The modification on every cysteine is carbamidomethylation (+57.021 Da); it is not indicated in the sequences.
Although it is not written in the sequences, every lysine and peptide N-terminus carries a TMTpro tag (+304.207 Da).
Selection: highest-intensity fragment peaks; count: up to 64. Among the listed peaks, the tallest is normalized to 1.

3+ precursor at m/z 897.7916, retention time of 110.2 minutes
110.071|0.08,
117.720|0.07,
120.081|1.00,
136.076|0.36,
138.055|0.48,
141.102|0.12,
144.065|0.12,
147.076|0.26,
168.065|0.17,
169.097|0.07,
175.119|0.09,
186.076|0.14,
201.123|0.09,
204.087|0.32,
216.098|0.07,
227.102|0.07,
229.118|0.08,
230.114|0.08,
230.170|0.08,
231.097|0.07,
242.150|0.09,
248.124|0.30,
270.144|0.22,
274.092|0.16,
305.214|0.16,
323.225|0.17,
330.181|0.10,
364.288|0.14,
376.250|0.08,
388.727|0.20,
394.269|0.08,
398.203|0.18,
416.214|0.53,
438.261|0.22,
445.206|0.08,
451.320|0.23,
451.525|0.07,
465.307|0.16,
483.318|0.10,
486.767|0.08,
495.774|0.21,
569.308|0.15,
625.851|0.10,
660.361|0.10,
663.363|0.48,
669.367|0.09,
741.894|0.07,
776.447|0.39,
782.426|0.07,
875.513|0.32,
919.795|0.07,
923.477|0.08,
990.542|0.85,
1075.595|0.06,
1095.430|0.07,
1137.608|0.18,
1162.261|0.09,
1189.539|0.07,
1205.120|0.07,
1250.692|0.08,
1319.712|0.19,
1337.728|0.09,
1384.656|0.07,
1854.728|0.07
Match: AGTELVN[+0.9840]FLSYFVELGTQ[+0.9840]PATQ, probability 0.90; AGTELVN[+0.9840]FLSYFVELGTQPATQ as its M+1 isotope, probability 0.05
Either deamidation, or the instrument picked a heavier isotope.
Modified residues: deamidation on N7 and deamidation on Q18; Formula: C117[13C]7H188N24[15N]2O40; Precursor error: -4.5 ppm; Share of listed intensity explained: 56%; Bonds covered: 11 of 21; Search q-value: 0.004; Source protein: Apolipoprotein A-II (APOA2, P02652); Residues: 79-100; Measured neutral mass: 2690.353 Da; Order taken from the database: G2-E4, Y11-Q18, P19-A20
Identified fragments for the first candidate: immonium F (120.081); immonium Y (136.076); int(PA-CO) (141.102); y1 (147.076); int(PA) (169.097); int(LS) (201.123); int(Q[+0.9840]P) (227.102); int(VE) (229.118); y2-H2O (230.114); y2-NH3 (231.097); y2 (248.124); int(PAT) (270.144); whole tag (305.214); b1 (376.250); y4-H2O (398.203); y4 (416.214); b4 (663.363); b5 (776.447); b6 (875.513); b7 (990.542); b8 (1137.608); b9 (1250.692); b10-H2O (1319.712); b10 (1337.728)

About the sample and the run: Sample: Homo sapiens. The protease used was trypsin. MS instrument: Orbitrap Exploris 480 | fragmentation: HCD.